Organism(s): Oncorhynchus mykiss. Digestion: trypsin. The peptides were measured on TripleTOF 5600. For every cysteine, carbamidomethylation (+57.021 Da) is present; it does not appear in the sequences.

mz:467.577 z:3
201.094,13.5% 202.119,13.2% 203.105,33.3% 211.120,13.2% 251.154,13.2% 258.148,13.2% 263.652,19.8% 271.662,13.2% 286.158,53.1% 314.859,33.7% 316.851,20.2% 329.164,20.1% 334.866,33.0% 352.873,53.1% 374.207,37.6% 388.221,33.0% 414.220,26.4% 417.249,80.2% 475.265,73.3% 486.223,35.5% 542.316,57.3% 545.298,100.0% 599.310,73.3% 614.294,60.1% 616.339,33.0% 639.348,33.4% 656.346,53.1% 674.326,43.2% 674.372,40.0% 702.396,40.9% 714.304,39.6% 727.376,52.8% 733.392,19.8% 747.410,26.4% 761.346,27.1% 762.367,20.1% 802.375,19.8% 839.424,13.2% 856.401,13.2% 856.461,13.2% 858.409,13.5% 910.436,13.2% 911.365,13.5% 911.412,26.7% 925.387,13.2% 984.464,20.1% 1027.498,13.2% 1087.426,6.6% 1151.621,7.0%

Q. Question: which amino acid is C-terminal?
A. R, that is, arginine.

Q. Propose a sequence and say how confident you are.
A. AERELQEQLER (0.95)

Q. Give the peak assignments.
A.
417.249: y3
545.298: y4
674.326: y5
486.223: b4
599.310: b5
727.376: b6
856.401: b7
984.464: b8
656.346: y5-H2O
329.164: y5-NH3++
1027.498: y8-NH3

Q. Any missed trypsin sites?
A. 1 found, after R3.

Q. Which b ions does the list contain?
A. b4, b5, b6, b7 and b8.